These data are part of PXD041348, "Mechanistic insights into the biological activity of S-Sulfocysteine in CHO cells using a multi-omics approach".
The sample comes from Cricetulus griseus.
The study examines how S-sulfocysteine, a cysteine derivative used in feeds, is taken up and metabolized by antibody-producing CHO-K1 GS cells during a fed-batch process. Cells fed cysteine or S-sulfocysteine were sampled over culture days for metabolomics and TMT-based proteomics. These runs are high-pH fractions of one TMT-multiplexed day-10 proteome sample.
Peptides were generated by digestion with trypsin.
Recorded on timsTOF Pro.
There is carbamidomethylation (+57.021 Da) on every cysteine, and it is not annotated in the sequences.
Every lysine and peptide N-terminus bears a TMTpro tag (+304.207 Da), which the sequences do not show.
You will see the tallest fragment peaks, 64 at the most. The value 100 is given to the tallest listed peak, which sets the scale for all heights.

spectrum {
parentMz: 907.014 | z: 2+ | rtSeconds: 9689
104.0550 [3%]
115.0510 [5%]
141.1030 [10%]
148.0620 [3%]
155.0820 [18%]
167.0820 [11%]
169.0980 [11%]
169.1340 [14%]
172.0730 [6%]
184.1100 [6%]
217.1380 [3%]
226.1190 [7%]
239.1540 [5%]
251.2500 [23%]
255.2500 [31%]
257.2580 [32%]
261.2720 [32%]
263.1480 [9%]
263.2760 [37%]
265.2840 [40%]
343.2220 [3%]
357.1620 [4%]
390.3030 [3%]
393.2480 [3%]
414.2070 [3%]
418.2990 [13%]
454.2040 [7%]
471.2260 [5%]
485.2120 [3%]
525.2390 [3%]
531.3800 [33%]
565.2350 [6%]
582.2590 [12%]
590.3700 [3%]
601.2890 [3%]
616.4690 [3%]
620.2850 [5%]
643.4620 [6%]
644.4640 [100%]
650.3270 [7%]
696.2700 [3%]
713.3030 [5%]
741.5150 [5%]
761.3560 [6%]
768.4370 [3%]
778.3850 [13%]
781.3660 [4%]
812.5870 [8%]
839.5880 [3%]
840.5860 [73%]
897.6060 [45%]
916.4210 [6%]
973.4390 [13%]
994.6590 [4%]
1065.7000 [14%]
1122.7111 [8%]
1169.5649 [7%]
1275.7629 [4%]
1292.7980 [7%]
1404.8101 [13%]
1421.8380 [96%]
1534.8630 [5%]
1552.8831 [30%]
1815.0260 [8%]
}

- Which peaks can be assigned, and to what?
  148.06 y1+ +E
916.42 y9+
973.44 y10+ +G
1169.56 y12+ +PV
418.30 b1+ +L
531.38 b2+ +I
644.46 b3+ +L
741.52 b4+ +P
840.59 b5+ +V
897.61 b6+ +G
994.66 b7+ +P
1065.70 b8+ +A
1122.71 b9+ +G
1421.84 b12+ +GNQ
1552.88 b13+ +M
1275.76 b11-H2O+
1404.81 b12-NH3+
1534.86 b13-H2O+
390.30 a1+
616.47 a3+
812.59 a5+
115.05 internal GG
141.10 internal PA-CO
155.08 internal GP
169.10 internal PA
172.07 internal GN
226.12 internal GPA
525.24 internal PAGGNQ
104.06 immonium M

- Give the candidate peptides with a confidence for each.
  LILPVGPAGGNQMLE
Assignment confidence: confident, 99%
Runners-up: none close

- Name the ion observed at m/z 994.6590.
  The ion observed at m/z 994.6590 is b7+. It represents the first 7 residues (LILPVGP), charge 1+.

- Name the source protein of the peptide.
  Protein-L-isoaspartate O-methyltransferase (H671_2g5640, A0A061IK25), residues 275 to 289 (other genes whose proteins hold it: 2).

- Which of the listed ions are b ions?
  b1, b2, b3, b4, b5, b6, b7, b8, b9, b12 and b13.

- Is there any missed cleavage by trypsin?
  None were missed.